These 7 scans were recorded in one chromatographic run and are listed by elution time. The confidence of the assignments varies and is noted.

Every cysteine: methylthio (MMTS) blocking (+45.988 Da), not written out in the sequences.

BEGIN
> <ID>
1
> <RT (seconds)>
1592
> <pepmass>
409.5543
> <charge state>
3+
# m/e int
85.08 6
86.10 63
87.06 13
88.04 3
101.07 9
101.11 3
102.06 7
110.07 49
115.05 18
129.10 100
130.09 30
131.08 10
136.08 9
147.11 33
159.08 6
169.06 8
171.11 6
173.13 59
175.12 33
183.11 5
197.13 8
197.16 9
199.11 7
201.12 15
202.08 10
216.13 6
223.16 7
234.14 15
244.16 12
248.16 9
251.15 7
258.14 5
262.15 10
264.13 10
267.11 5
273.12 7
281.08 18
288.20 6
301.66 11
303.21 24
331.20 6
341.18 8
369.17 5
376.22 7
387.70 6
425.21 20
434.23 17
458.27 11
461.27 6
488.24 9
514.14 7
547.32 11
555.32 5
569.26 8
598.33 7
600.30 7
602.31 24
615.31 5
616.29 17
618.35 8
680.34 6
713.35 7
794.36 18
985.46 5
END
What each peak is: y1 +K = 147.11, y2 +S = 234.14, y4 +NI = 461.27, y5 +H = 598.33, y6 +N(+0.98) = 713.35, y9 +SAN = 985.46, y1-H2O = 129.10, y1-NH3 = 130.09, y2-H2O = 216.13, a1 = 101.11, internal-SAN = 273.12, immonium L/I = 86.10, immonium N = 87.06, immonium H = 110.07
Best candidate: KISANN(+0.98)HNISK (likely, 80%); else KISAN(+0.98)NHNISK (long shot, 20%)
Same sequence; the site is what is uncertain.
Protein: Very-long-chain enoyl-CoA reductase (TSC13, Q99190)

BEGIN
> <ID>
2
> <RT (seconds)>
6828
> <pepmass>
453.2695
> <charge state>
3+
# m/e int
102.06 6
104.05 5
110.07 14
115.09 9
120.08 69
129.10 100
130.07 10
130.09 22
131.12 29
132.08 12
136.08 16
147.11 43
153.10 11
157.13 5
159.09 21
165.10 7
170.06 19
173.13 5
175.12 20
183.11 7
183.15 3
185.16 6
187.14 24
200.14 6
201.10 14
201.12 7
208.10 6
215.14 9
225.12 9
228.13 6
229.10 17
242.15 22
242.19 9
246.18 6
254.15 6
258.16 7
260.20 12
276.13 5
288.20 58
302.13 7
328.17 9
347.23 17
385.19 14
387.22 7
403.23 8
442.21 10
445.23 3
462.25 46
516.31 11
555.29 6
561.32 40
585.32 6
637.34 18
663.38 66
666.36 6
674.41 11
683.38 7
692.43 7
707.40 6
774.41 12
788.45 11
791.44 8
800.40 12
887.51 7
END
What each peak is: y1 +K = 147.11, y2 +L = 260.20, y3 +S = 347.23, y4 +D = 462.25, y5 +V = 561.32, y6 +L = 674.41, y7 +N = 788.45, y8 +V = 887.51, b2 +LK = 242.19, b6 = 683.38, y1-H2O = 129.10, y1-NH3 = 130.09, y4-NH3 = 445.23, b6-NH3 = 666.36, internal-VDS = 302.13, internal-PMV = 328.17, internal-PMVN = 442.21, internal-PMVNL = 555.29, immonium M = 104.05
Best candidate: LKPMVNLVDSLK selected as M+1 (near certain, 99%)
PTMs: none
Theoretical neutral mass: 1355.7847 Da
Protein: ATP-dependent kinase YFH7 (YFH7, P43591)

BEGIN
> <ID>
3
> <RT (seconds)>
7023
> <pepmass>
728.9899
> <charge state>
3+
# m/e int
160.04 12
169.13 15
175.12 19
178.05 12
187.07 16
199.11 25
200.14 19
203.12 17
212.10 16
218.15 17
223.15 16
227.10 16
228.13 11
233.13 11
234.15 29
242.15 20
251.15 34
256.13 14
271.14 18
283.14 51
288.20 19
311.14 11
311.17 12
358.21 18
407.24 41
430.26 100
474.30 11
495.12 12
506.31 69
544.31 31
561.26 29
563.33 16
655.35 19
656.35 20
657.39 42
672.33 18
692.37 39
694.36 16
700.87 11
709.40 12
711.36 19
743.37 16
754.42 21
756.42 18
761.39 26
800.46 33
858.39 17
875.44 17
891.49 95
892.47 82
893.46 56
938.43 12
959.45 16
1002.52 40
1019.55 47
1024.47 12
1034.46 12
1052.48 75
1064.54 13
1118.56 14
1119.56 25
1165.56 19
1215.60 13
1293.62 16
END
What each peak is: y1 +R = 175.12, y4 +LVS = 474.30, y7 +PTQ = 800.46, y12^2 = 672.33
Best candidate: M(+15.99)VCETDVPSEDDPTQLVSR selected as M+2 (long shot, 30%); else none of these (likely, 70%)

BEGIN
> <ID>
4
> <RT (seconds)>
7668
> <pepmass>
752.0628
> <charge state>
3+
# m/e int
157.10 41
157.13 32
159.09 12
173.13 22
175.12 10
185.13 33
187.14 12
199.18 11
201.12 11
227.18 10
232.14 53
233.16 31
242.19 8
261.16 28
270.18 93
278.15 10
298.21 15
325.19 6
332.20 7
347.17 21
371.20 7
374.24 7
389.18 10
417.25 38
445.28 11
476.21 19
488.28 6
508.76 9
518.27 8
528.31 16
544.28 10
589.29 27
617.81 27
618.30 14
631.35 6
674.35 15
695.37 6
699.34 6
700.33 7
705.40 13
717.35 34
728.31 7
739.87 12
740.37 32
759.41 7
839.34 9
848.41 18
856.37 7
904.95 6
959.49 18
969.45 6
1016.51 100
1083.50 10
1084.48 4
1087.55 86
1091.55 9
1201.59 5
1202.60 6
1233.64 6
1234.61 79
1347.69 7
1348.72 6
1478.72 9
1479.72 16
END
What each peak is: y2 +MK = 278.15, y9 = 1091.55, y12 +PYQ = 1479.72, y12^2 = 740.37, y14^2 +SE = 848.41, y15^2 +I = 904.95, b2 +AI = 185.13, b3 +I = 298.21, b4 +F = 445.28, y3-NH3 = 389.18, y8-NH3 = 959.49, y10-H2O = 1201.59, y10-NH3 = 1202.60, y16-H2O^2 = 969.45, a2 = 157.13
Best candidate: AIIFISEPYQDN(+0.98)KDVIQMK selected as M+1 (long shot, 30%); else AIIFISEPYQDNKDVIQ(+0.98)MK selected as M+1 (long shot, 15%); else AIIFISEPYQDNKDVIQMK selected as M+2 (long shot, 10%); else none of these (toss-up, 45%)
The 1 Da shift has two readings: isotope or deamidation.

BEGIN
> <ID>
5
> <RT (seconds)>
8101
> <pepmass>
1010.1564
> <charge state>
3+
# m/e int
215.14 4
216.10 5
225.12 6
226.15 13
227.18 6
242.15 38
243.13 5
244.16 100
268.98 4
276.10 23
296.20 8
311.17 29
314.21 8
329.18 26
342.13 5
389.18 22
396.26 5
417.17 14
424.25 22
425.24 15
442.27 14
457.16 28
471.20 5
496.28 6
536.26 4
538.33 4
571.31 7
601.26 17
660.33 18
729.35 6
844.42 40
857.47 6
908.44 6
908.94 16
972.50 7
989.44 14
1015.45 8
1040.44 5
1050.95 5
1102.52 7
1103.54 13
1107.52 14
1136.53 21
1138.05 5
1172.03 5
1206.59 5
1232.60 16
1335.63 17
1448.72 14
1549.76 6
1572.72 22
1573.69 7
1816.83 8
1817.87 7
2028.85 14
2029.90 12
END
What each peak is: y2 +PK = 244.16, y6 = 660.33, y8 +PS = 844.42, y9 +K = 972.50, y10 +M = 1103.54, y11 +E = 1232.60, y16^2 = 908.44, y20^2 = 1136.53, y21^2 +A = 1172.03, b2 +LQ = 242.15, b3 +S = 329.18, b4 +L = 442.27, y2-H2O = 226.15, y7-H2O = 729.35, b2-NH3 = 225.12, b3-H2O = 311.17, b4-H2O = 424.25, b4-NH3 = 425.24, b5-NH3 = 538.33, internal-LE-CO = 215.14, internal-QS = 216.10, internal-LL = 227.18, internal-LE = 243.13, internal-SLL-H2O = 296.20, internal-SLL = 314.21, internal-EMK = 389.18, internal-PGFD = 417.17, internal-PEDD = 457.16, internal-PNQM = 471.20, internal-PSPGFD = 601.26, y16^2 isotope = 908.94
Best candidate: LQSLLEAPEDDPNQMIEMKPSPGFDPK selected as M+2 (very likely, 90%)
PTMs: none
Theoretical neutral mass: 3025.4413 Da
Protein: Oligomycin resistance ATP-dependent permease YOR1 (YOR1, P53049)

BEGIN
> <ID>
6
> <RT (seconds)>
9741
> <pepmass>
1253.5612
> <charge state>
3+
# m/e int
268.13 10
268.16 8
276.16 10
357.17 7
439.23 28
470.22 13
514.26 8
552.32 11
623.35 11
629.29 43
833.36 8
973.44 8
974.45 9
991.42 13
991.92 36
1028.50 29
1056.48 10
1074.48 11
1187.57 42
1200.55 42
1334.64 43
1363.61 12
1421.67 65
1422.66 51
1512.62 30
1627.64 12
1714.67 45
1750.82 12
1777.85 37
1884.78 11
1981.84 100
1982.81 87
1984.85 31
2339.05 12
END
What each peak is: y2 +TR = 276.16, y3 +Y = 439.23, y4 +L = 552.32, y5 +A = 623.35, y8 +EFE = 1028.50, y10 +GD = 1200.55, y11 +Y = 1363.61, y12 +C = 1512.62, y13 +D = 1627.64, y14 +S = 1714.67, y16 +GL = 1884.78, y17 +P = 1981.84, y17^2 = 991.42, b4 = 514.26, b5 +N(+0.98) = 629.29, b8 +GTW = 973.44, b9 +T = 1074.48, b10 +L = 1187.57, b11 +F = 1334.64, b12 +S = 1421.67, b16 = 1777.85, b9-H2O = 1056.48, internal-PGL = 268.16, internal-PTSA = 357.17, b8 isotope = 974.45
Best candidate: RVEEN(+0.98)GTWTLFSPTSAPGLSDCYGDEFEALYTR (near certain, 98%)
PTMs: deamidation on N5
Theoretical neutral mass: 3757.6552 Da
Error: +1.7 ppm
Protein: Ribonucleoside-diphosphate reductase large chain 1 (RNR1, P21524)

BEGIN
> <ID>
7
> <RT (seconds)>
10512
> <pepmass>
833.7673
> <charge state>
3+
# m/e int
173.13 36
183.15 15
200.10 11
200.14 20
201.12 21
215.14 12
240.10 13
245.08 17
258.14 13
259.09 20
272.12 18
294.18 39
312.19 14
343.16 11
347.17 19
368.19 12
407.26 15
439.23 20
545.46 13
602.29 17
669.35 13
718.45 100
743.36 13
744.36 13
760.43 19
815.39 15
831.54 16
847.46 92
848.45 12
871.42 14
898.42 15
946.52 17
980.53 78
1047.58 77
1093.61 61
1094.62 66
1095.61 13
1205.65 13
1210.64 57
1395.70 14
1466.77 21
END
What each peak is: y2 +FK = 294.18, y3 +I = 407.26, y6 +PLT = 718.45, y7 +L = 831.54, y8 +C = 980.53, y9 +L = 1093.61, b3 +GVD = 272.12, b4 +A = 343.16, b8 = 743.36, b10 +GA = 871.42, internal-PLT = 312.19, b8 isotope = 744.36, y9 isotope = 1094.62
Best candidate: GVDASALEGATFGNILCLPLTIFK selected as M+3 (likely, 70%); else GVDASALEGATFGN(+0.98)ILCLPLTIFK selected as M+2 (long shot, 20%)
The 1 Da shift has two readings: isotope or deamidation.
Protein: Protein SNQ2 (SNQ2, P32568)

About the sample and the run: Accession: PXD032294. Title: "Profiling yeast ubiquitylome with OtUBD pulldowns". The sample was prepared from Saccharomyces cerevisiae. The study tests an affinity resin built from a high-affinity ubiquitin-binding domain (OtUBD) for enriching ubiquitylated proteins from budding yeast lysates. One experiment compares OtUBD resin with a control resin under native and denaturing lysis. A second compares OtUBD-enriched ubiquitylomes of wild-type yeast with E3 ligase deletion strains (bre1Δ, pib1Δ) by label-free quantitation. enzyme=trypsin. MS/MS acquired on Q Exactive.